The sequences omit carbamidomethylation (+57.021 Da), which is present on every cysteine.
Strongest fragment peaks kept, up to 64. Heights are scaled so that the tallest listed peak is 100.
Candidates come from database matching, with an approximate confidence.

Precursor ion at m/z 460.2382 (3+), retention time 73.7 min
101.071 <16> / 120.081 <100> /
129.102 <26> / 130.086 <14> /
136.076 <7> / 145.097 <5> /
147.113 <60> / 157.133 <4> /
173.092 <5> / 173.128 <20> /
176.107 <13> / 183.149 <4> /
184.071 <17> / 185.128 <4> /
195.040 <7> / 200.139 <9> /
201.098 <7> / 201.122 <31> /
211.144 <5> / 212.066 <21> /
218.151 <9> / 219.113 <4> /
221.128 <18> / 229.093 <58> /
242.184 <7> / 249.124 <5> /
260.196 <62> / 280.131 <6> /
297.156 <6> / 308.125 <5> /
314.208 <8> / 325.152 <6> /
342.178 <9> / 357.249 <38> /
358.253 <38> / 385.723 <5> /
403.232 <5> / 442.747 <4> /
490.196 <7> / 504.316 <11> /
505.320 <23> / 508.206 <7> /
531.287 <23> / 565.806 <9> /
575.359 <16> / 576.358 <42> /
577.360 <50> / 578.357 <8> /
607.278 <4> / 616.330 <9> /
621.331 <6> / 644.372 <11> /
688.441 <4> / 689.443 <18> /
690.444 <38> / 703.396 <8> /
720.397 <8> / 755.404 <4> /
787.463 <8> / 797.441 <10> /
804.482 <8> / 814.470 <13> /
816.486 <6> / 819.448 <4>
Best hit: N(deam)GYTAVQLGAGQAK (highly likely, 95%)
Molecular formula: C59H95N17O21
Theoretical neutral mass: 1377.6888 Da
Precursor error: +2.8 ppm
Bond coverage: 7 of 13
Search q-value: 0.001
Peak labels: 101.071 immonium Q, 129.102 y1-18, 130.086 y1-17, 136.076 immonium Y, 147.113 y1, 200.139 y2-18, 201.122 y2-17, 218.151 y2, 308.125 a3, 403.232 y4, 490.196 b5-18, 508.206 b5, 531.287 y6, 607.278 b6, 644.372 y7, 755.404 y8-17

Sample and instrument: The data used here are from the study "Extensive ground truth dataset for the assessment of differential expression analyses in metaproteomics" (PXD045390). FASP (pure cultures, matrix 1) or S-Trap (matrices 2, 3) lysis and tryptic digestion, C18 desalting; peptides mixed at defined ratios; 1 µg on 75 cm C18 nanoLC, 140 min gradient, Orbitrap Exploris 480 DDA top15. For digestion, trypsin was used. Instrument: Orbitrap Exploris 480; fragmentation: HCD.